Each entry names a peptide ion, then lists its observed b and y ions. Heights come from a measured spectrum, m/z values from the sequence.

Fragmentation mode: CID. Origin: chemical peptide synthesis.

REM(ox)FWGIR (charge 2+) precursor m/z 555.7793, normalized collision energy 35
[175.1190] 364 y1
[266.1555] 9 y4++
[286.1510] 224 b2
[288.2030] 29 y2
[339.6897] 3 y5++
[345.2245] 51 y3
[383.6707] 10 b5++
[412.1814] 60 b6++
[413.2074] 17 y6++
[433.1864] 62 b3
[531.3038] 126 y4
[580.2548] 91 b4
[678.3722] 103 y5
[766.3341] 270 b5
[823.3556] 458 b6
[825.4076] 173 y6
[936.4396] 1000 b7
[954.4502] 325 y7

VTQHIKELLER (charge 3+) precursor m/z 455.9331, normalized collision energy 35
[175.1190] 64 y1
[201.1234] 68 b2
[209.1264] 31 y3++
[265.6685] 13 y4++
[290.1661] 4 b5++
[304.1616] 63 y2
[329.1819] 11 b3
[330.1898] 12 y5++
[354.2136] 30 b6++
[394.2372] 124 y6++
[417.2456] 200 y3
[418.7349] 101 b7++
[450.7793] 196 y7++
[466.2408] 52 b4
[475.2769] 99 b8++
[519.3087] 193 y8++
[530.3297] 134 y4
[531.8190] 56 b9++
[579.3250] 60 b5
[583.3380] 508 y9++
[596.3402] 49 b10++
[633.8619] 1000 y10++
[659.3723] 125 y5
[707.4199] 32 b6
[787.4672] 25 y6
[836.4625] 4 b7
[900.5513] 7 y7
[949.5466] 2 b8
[1037.6102] 5 y8

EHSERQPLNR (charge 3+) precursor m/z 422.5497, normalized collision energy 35
[134.0580] 3 b2++
[145.0846] 2 y2++
[175.1190] 15 y1
[177.5740] 2 b3++
[242.0953] 1 b4++
[250.1530] 82 y4++
[267.1088] 98 b2
[289.1619] 22 y2
[314.1823] 1 y5++
[320.1459] 13 b5++
[354.1408] 14 b3
[384.1752] 54 b6++
[392.2328] 99 y6++
[402.2459] 92 y3
[432.7016] 10 b7++
[456.7541] 111 y7++
[483.1834] 13 b4
[489.2436] 26 b8++
[499.2987] 167 y4
[500.2701] 1000 y8++
[546.2651] 23 b9++
[568.7996] 13 y9++
[627.3573] 23 y5
[639.2845] 4 b5
[767.3431] 5 b6

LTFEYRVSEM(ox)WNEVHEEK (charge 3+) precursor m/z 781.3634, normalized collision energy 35
[276.1554] 48 y2
[321.1663] 19 y5++
[362.2074] 44 b3
[385.6876] 22 y6++
[405.1980] 53 y3
[455.2451] 40 b7++
[491.2500] 35 b4
[542.2569] 172 y4
[563.2824] 61 b9++
[609.2664] 108 y9++
[641.3253] 131 y5
[654.3134] 36 b5
[717.3037] 207 y11++
[766.8380] 101 y12++
[770.3679] 183 y6
[810.4145] 64 b6
[844.8885] 108 y13++
[851.3825] 136 b13++
[884.4108] 119 y7
[900.9167] 44 b14++
[909.4828] 181 b7
[926.4202] 353 y14++
[969.4462] 202 b15++
[990.9415] 155 y15++
[996.5149] 355 b8
[1033.9674] 226 b16++
[1064.4757] 1000 y16++
[1070.4901] 85 y8
[1098.4888] 184 b17++
[1114.9995] 248 y17++
[1125.5575] 55 b9
[1217.5255] 34 y9
[1272.5929] 45 b10
[1346.5681] 10 y10
[1433.6002] 22 y11
[1458.6722] 20 b11
[1532.6686] 1 y12
[1572.7151] 2 b12
[1800.8262] 10 b14

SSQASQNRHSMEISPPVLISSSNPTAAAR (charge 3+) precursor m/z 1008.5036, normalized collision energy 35
[293.6690] 7 y6++
[317.1932] 25 y3
[374.1670] 31 b4
[388.2303] 14 y4
[394.2065] 7 y8++
[430.2045] 24 b8++
[437.7225] 6 y9++
[461.1991] 38 b5
[481.2385] 18 y10++
[489.2780] 38 y5
[542.2499] 58 b10++
[586.3307] 105 y6
[589.2576] 62 b6
[594.3226] 21 y12++
[607.7702] 51 b11++
[672.2915] 166 b12++
[692.3832] 29 y14++
[700.3737] 103 y7
[703.3005] 49 b7
[728.8335] 234 b13++
[740.9095] 1000 y15++
[772.3495] 331 b14++
[784.4255] 80 y16++
[787.4057] 200 y8
[840.9676] 23 y17++
[859.4017] 88 b8
[869.4023] 76 b16++
[874.4377] 197 y9
[905.4889] 92 y18++
[918.9365] 203 b17++
[961.4697] 399 y10
[971.0092] 143 y19++
[975.4785] 234 b18++
[996.4606] 344 b9
[1014.5251] 11 y20++
[1032.0205] 326 b19++
[1074.5538] 231 y11
[1075.5366] 138 b20++
[1083.0546] 43 y21++
[1083.4926] 43 b10
[1119.0526] 56 b21++
[1162.5686] 68 b22++
[1187.6378] 91 y12
[1214.5331] 50 b11
[1218.1266] 29 y23++
[1219.5901] 112 b23++
[1282.1559] 20 y24++
[1286.7063] 67 y13
[1318.6403] 19 b25++
[1325.6719] 64 y25++
[1343.5757] 45 b12
[1354.1588] 25 b26++
[1361.1904] 19 y26++
[1383.7590] 117 y14
[1389.6774] 68 b27++
[1425.1959] 27 b28++
[1425.2197] 27 y27++
[1456.6598] 95 b13
[1468.7358] 8 y28++
[1480.8118] 264 y15
[1543.6918] 259 b14
[1567.8439] 157 y16
[1640.7445] 6 b15
[1680.9279] 41 y17

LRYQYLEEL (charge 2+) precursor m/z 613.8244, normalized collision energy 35
[261.1445] 73 y2
[270.1924] 40 b2
[281.1608] 1 b4++
[362.6925] 1 b5++
[390.1871] 75 y3
[419.2345] 16 b6++
[433.2558] 10 b3
[483.7558] 116 b7++
[503.2711] 75 y4
[548.2771] 1000 b8++
[557.2824] 4 y8++
[561.3143] 134 b4
[666.3345] 80 y5
[724.3777] 154 b5
[794.3931] 6 y6
[837.4617] 338 b6
[957.4564] 59 y7
[966.5043] 443 b7
[1095.5470] 150 b8
[1113.5575] 4 y8

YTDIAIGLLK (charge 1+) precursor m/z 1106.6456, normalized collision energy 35
[373.2809] 54 y3
[380.1452] 69 b3
[430.3024] 782 y4
[493.2293] 117 b4
[543.3865] 504 y5
[564.2664] 216 b5
[614.4236] 354 y6
[677.3505] 207 b6
[727.5076] 823 y7
[734.3719] 833 b7
[842.5346] 116 y8
[847.4560] 1000 b8
[943.5823] 35 y9
[960.5400] 387 b9

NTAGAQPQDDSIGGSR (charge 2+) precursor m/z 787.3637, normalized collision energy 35
[216.0979] 1 b2
[262.1510] 2 y2
[287.1350] 11 b3
[319.1725] 13 y3
[344.1565] 16 b4
[376.1939] 58 y4
[415.1936] 53 b5
[489.2780] 22 y5
[516.2413] 13 y10++
[543.2521] 153 b6
[576.3100] 39 y6
[580.2706] 17 y11++
[615.7891] 2 y12++
[640.3049] 5 b7
[644.2998] 31 y13++
[679.8184] 210 y14++
[691.3369] 40 y7
[730.3422] 35 y15++
[768.3635] 14 b8
[806.3639] 37 y8
[883.3904] 20 b9
[934.4225] 15 y9
[998.4174] 20 b10
[1031.4752] 1000 y10
[1085.4495] 9 b11
[1159.5338] 125 y11
[1198.5334] 33 b12
[1230.5709] 34 y12
[1255.5549] 9 b13
[1287.5924] 93 y13
[1312.5764] 3 b14
[1358.6295] 14 y14
[1399.6084] 6 b15

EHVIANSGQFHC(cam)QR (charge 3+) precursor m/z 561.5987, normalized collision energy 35
[175.1190] 6 y1
[183.5922] 1 b3++
[232.1077] 1 y3++
[240.1343] 2 b4++
[267.1088] 86 b2
[275.6528] 4 b5++
[300.6372] 23 y4++
[303.1775] 13 y2
[366.1772] 105 b3
[374.1714] 26 y5++
[376.1903] 1 b7++
[404.7010] 5 b8++
[438.2007] 9 y6++
[463.2082] 62 y3
[466.7114] 30 y7++
[468.7303] 9 b9++
[479.2613] 23 b4
[510.2274] 77 y8++
[542.2645] 6 b10++
[550.2984] 357 b5
[567.2489] 163 y9++
[600.2671] 62 y4
[602.7675] 491 y10++
[610.7940] 8 b11++
[659.3094] 1000 y11++
[664.3413] 17 b6
[690.8093] 4 b12++
[708.8437] 865 y12++
[747.3355] 46 y5
[751.3734] 5 b7
[754.8386] 4 b13++
[777.3732] 4 y13++
[808.3948] 4 b8
[875.3941] 26 y6
[932.4155] 8 y7
[936.4534] 9 b9
[1019.4476] 4 y8
[1083.5217] 4 b10
[1133.4905] 3 y9
[1204.5276] 3 y10